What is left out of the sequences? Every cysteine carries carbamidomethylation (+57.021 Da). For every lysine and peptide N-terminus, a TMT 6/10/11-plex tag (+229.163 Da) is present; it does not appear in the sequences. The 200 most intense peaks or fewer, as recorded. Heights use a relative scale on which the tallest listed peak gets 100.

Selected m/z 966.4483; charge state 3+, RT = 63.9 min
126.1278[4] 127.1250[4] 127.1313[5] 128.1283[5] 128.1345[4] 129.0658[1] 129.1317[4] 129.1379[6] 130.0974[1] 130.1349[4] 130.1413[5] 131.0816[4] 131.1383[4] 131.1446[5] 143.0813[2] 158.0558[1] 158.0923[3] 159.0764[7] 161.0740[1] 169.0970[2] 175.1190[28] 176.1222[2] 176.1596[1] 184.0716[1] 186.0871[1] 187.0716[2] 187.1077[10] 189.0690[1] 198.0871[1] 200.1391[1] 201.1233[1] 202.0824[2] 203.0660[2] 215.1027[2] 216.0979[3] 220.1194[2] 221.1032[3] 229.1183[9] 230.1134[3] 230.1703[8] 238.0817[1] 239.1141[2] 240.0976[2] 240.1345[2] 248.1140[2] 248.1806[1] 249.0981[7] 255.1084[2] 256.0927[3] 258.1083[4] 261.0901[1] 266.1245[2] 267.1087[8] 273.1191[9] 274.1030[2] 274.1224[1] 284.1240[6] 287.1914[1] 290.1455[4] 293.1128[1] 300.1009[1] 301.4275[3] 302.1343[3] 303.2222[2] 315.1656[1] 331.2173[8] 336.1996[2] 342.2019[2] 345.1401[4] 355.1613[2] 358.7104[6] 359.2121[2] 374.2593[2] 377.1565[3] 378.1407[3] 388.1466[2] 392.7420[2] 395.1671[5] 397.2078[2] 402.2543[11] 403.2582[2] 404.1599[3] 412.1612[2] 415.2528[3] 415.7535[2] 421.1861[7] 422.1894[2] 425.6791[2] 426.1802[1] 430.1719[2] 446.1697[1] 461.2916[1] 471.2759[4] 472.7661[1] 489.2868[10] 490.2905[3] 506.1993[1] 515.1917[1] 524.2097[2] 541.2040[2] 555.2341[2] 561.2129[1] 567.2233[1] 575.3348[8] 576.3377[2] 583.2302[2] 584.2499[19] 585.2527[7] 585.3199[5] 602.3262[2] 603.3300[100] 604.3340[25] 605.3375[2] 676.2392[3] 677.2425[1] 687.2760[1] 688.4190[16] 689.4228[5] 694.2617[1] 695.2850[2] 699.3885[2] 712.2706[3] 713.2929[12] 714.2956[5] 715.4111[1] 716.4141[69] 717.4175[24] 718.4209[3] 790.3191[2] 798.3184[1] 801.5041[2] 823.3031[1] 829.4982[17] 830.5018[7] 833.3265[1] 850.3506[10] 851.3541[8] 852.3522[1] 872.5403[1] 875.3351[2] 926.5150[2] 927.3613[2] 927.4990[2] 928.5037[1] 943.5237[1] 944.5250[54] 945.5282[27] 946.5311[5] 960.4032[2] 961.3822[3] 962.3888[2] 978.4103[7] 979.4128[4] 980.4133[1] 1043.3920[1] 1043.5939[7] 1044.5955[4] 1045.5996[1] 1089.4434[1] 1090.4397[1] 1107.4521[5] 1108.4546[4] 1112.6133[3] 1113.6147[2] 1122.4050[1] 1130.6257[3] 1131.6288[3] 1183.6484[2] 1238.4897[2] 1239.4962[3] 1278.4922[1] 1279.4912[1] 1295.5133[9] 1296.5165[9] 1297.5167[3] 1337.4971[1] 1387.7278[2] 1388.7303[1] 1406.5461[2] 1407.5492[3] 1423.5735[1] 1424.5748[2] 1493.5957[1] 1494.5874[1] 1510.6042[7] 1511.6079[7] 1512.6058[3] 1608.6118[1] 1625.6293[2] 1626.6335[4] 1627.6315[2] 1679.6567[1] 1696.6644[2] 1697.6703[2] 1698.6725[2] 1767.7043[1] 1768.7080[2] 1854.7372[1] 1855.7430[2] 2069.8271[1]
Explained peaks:
- 175.1190: y1 +R
- 290.1455: y2 +D
- 421.1861: y3 +M
- 584.2499: y4 +Y
- 713.2929: y5 +E
- 850.3506: y6 +H
- 425.6791: y6²⁺
- 978.4103: y7 +Q
- 1107.4521: y8 +E
- 1238.4897: y9 +M
- 1295.5133: y10 +G
- 1423.5735: y11 +Q
- 1510.6042: y12 +S
- 1625.6293: y13 +D
- 1696.6644: y14 +A
- 1767.7043: y15 +A
- 1854.7372: y16 +S
- 331.2173: b1 +T
- 402.2543: b2 +A
- 489.2868: b3 +S
- 603.3300: b4 +N
- 716.4141: b5 +I
- 829.4982: b6 +I
- 944.5250: b7 +D
- 1043.5939: b8 +V
- 1130.6257: b9 +S
- 1387.7278: b12 +AAD
- 158.0923: y1-NH3
- 273.1191: y2-NH3
- 404.1599: y3-NH3
- 567.2233: y4-NH3
- 695.2850: y5-H2O
- 833.3265: y6-NH3
- 960.4032: y7-H2O
- 961.3822: y7-NH3
- 1089.4434: y8-H2O
- 1278.4922: y10-NH3
- 1406.5461: y11-NH3
- 1608.6118: y13-NH3
- 1679.6567: y14-NH3
- 471.2759: b3-H2O
- 585.3199: b4-H2O
- 699.3885: b5-NH3
- 926.5150: b7-H2O
- 927.4990: b7-NH3
- 1112.6133: b9-H2O
- 1183.6484: b10-H2O
- 303.2222: a1
- 374.2593: a2
- 461.2916: a3
- 575.3348: a4
- 688.4190: a5
- 801.5041: a6
- 131.0816: internal AS-CO
- 143.0813: internal AA
- 159.0764: internal AS
- 161.0740: internal GM-CO
- 169.0970: internal VS-H2O
- 184.0716: internal SN-H2O
- 186.0871: internal QG
- 187.0716: internal AD
- 187.1077: internal VS
- 189.0690: internal GM
- 198.0871: internal SQ-H2O
- 201.1233: internal ID-CO
- 202.0824: internal SN
- 203.0660: internal DS
- 215.1027: internal DV
- 216.0979: internal SQ
- 229.1183: internal ID
- 230.1134: internal SAA
- 239.1141: internal HE-CO
- 240.0976: internal EQ-H2O
- 249.0981: internal HE-H2O
- 256.0927: internal ADS-H2O
- 258.1083: internal EQ
- 261.0901: internal ME
- 266.1245: internal QH
- 267.1087: internal HE
- 274.1030: internal ADS
- 284.1240: internal DVS-H2O
- 293.1128: internal EY
- 302.1343: internal DVS
- 315.1656: internal SNI
- 342.2019: internal IID
- 345.1401: internal SAAD
- 377.1565: internal EQH-H2O
- 388.1466: internal DSQG
- 395.1671: internal EQH
- 412.1612: internal HEY-H2O
- 430.1719: internal HEY
- 446.1697: internal QGME
- 524.2097: internal EQHE
- 561.2129: internal HEYM
- 230.1703: intact tag
- 126.1278: tag reporter
- 127.1250: tag reporter
- 127.1313: tag reporter
- 128.1283: tag reporter
- 128.1345: tag reporter
- 129.1317: tag reporter
- 129.1379: tag reporter
- 130.1349: tag reporter
- 130.1413: tag reporter
- 131.1383: tag reporter
- 131.1446: tag reporter
- 176.1222: y1 M+1
- 274.1224: y2-NH3 M+1
- 403.2582: b2 M+1
- 422.1894: y3 M+1
- 426.1802: y6²⁺ M+1
- 490.2905: b3 M+1
- 576.3377: a4 M+1
- 585.2527: y4 M+1
- 604.3340: b4 M+1
- 605.3375: b4 M+2
- 689.4228: a5 M+1
- 714.2956: y5 M+1
- 717.4175: b5 M+1
- 718.4209: b5 M+2
- 830.5018: b6 M+1
- 851.3541: y6 M+1
- 852.3522: y6 M+2
- 928.5037: b7-NH3 M+1
- 945.5282: b7 M+1
- 946.5311: b7 M+2
- 962.3888: y7-NH3 M+1
- 979.4128: y7 M+1
- 980.4133: y7 M+2
- 1044.5955: b8 M+1
- 1045.5996: b8 M+2
- 1090.4397: y8-H2O M+1
- 1108.4546: y8 M+1
- 1113.6147: b9-H2O M+1
- 1131.6288: b9 M+1
- 1239.4962: y9 M+1
- 1279.4912: y10-NH3 M+1
- 1296.5165: y10 M+1
- 1297.5167: y10 M+2
- 1388.7303: b12 M+1
- 1407.5492: y11-NH3 M+1
- 1424.5748: y11 M+1
- 1511.6079: y12 M+1
- 1512.6058: y12 M+2
- 1626.6335: y13 M+1
- 1627.6315: y13 M+2
- 1697.6703: y14 M+1
- 1698.6725: y14 M+2
- 1768.7080: y15 M+1
- 1855.7430: y16 M+1
Candidate peptides:
1. TASNIIDVSAADSQGMEQHEYMDR, 99%
Monoisotopic mass: 2896.3170 Da
Mass error: +2.1 ppm
Explained intensity: 91%
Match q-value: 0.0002
Stretches of unproven order: none

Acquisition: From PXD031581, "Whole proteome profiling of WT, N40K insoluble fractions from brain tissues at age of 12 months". Sample origin: Mus musculus. Conditions of this sample: run type: fraction series; material: hippocampus; time: 12 months of age; extract: RIPA-insoluble fraction (8 M urea, 2% SDS); tmt mix: wild type and N40K transgenic; fraction: 28. Cleaved with trypsin. Peptides were fragmented with HCD and the spectra were recorded on Q Exactive HF.